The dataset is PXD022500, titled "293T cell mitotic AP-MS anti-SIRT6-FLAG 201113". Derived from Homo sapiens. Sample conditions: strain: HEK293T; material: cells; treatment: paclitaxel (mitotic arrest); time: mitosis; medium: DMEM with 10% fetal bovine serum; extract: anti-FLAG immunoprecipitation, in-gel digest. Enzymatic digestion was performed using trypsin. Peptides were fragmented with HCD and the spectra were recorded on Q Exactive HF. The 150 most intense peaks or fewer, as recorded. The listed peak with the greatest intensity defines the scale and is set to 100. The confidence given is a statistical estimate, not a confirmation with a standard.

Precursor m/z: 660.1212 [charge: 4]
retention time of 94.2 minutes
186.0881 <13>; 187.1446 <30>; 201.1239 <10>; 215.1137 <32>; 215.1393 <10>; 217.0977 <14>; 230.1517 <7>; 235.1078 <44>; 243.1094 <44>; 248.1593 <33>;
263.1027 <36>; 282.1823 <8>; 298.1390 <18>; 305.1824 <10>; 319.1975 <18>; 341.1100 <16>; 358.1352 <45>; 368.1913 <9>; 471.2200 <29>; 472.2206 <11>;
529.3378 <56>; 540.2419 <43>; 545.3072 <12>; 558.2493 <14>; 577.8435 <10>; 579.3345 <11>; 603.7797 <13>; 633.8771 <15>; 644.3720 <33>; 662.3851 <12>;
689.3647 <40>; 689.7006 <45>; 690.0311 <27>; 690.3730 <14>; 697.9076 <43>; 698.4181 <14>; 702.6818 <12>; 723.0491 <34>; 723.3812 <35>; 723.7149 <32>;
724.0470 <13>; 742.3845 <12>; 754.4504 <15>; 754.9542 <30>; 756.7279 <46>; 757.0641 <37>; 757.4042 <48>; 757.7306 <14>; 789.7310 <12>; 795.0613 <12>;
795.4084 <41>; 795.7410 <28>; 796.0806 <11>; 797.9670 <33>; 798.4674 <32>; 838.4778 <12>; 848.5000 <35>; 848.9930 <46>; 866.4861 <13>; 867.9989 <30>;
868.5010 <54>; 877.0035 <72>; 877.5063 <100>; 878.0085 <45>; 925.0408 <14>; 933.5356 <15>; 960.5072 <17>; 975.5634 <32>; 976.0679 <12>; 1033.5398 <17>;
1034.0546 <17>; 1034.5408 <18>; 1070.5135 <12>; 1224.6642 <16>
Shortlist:
  [Carbamidomethyl]-NADLSITLGTSLQIRPSGNLPLATK | 0.65
  NAD[Carbamidomethyl]LSITLGTSLQIRPSGNLPLATK | 0.05
Measured neutral mass: 2636.456 Da
Assignments (best match): 187.1446 = internal-IT-CO | 201.1239 = internal-LS | 215.1137 = a2 | 215.1393 = internal-IT | 230.1517 = y2-H2O | 243.1094 = b2 | 248.1593 = y2 | 282.1823 = internal-PLA | 319.1975 = y3 | 341.1100 = b3-NH3 | 358.1352 = b3 | 471.2200 = b4 | 472.2206 = b4 M+1 | 529.3378 = y5 | 540.2419 = b5-H2O | 558.2493 = b5 | 633.8771 = y12 2+ | 697.9076 = y13 2+ | 754.4504 = y14 2+ | 797.9670 = y15 2+ | 798.4674 = y15 2+ M+1 | 848.5000 = y16 2+ | 867.9989 = y17-H2O 2+ | 868.5010 = y17-NH3 2+ | 877.0035 = y17 2+ | 877.5063 = y17 2+ M+1 | 878.0085 = y17 2+ M+2 | 925.0408 = y18-NH3 2+ | 933.5356 = y18 2+ | 975.5634 = y19-NH3 2+ | 976.0679 = y19-NH3 2+ M+1